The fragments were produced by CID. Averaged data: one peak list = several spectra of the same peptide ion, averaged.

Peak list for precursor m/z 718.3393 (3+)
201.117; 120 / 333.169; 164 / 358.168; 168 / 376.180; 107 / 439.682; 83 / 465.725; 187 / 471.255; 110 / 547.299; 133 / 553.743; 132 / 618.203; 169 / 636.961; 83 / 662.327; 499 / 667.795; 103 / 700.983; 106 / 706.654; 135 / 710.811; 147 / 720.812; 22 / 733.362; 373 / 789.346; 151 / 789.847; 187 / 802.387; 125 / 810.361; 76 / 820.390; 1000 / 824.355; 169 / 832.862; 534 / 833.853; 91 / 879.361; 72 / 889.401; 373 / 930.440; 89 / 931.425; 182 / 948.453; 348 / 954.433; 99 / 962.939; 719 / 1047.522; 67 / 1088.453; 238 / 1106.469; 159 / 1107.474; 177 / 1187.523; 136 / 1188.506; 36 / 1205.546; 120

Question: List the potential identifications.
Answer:
- EVFLSDHYDVQSADTIEGK	0.99

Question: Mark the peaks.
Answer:
201.12 → a2
333.17 → y3
358.17 → b3-H2O
376.18 → b3
465.73 → y9-H2O++
471.26 → b4-H2O
547.30 → y5
553.74 → b9++
662.33 → y6
710.81 → b12++
733.36 → y7
789.35 → y14++
789.85 → y14++ isotope
802.39 → y8-H2O
810.36 → b7-H2O
820.39 → y8
824.36 → y15-NH3++
832.86 → y15++
889.40 → y16++
930.44 → y9-H2O
931.43 → y9-NH3
948.45 → y9
954.43 → y17-NH3++
962.94 → y17++
1047.52 → y10
1088.45 → b9-H2O
1106.47 → b9
1107.47 → b9 isotope
1187.52 → b10-H2O
1188.51 → b10-H2O isotope
1205.55 → b10

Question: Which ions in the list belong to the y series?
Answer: y3, y5, y6, y7, y8, y9, y10, y14, y15, y16 and y17.

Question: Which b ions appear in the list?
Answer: b3, b9, b10 and b12.

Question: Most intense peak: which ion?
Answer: m/z 820.390 corresponds to y8, i.e. the last 8 residues (SADTIEGK), charge 1+.